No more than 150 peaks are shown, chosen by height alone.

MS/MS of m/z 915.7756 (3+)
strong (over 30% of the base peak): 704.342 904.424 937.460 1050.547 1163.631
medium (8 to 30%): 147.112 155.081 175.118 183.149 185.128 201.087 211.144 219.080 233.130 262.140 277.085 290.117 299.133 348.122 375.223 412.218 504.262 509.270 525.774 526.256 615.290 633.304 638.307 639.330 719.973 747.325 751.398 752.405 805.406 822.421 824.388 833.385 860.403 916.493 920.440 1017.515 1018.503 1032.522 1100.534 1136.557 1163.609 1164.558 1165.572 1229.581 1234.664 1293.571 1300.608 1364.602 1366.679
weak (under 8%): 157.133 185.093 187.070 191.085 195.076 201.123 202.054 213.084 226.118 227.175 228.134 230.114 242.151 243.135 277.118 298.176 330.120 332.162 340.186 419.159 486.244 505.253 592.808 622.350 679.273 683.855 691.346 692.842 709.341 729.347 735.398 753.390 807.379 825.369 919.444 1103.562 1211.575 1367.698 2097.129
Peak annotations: 147.112 y1 +K, 262.140 y2 +D, 375.223 y3 +L, 504.262 y4 +E, 633.304 y5 +E, 704.342 y6 +A, 833.385 y7 +E, 904.424 y8 +A, 1017.515 y9 +I, 1164.558 y10 +M(ox), 1293.571 y11 +E, 1364.602 y12 +A, 211.144 b2 +IP, 298.176 b3 +S, 412.218 b4 +N, 509.270 b5 +P, 622.350 b6 +L, 751.398 b7 +E, 822.421 b8 +A, 937.460 b9 +D, 1050.547 b10 +I, 1163.631 b11 +L, 1234.664 b12 +A, 615.290 y5-H2O, 1229.581 y11-CH4SO, 747.325 y13-H2O(2+), 805.406 b8-NH3, 919.444 b9-H2O, 920.440 b9-NH3, 1032.522 b10-H2O, 183.149 a2, 157.133 int LA-CO, 185.093 int PS, 185.128 int LA, 187.070 int AD, 191.085 int AM(ox)-CO, 201.087 int EA, 219.080 int AM(ox), 227.175 int IL, 243.135 int LE, 277.085 int EM(ox), 290.117 int AM(ox)A, 299.133 int PSN, 332.162 int LAM(ox), 340.186 int PLE, 348.122 int M(ox)AE, 419.159 int AM(ox)AE, 639.330 int PLEADI
Sequences that fit:
1) IPSNPLEADILAM(ox)AEM(ox)IAEAEELDK (high)
Modified residues: oxidation on M13 and oxidation on M16 | Elemental formula: C117H193N27O44S2 | Monoisotopic mass: 2744.3136 Da | Mass error: -3.1 ppm | Protein: Zinc finger MYM-type protein 3 (ZMYM3, Q14202) | Precursor neutral mass: 2744.305 Da | Residues the ladder does not order: I1-P2

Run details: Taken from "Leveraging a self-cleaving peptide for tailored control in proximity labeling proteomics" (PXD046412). This sample is of Homo sapiens origin. The study tests a T2A self-cleaving peptide and a non-cleavable mutant as matched controls for TurboID proximity labeling, so that the protein of interest is present in both experimental and control setups. It is applied to find interactors of the glucocorticoid receptor and the SARS-CoV-2 nucleocapsid and NSP7 proteins in doxycycline-inducible human cells. Enzyme used for proteolysis: trypsin. The data come from Q Exactive HF. Peaks come from MaxQuant's processed lists, in which most multiply charged fragments are given as 1+.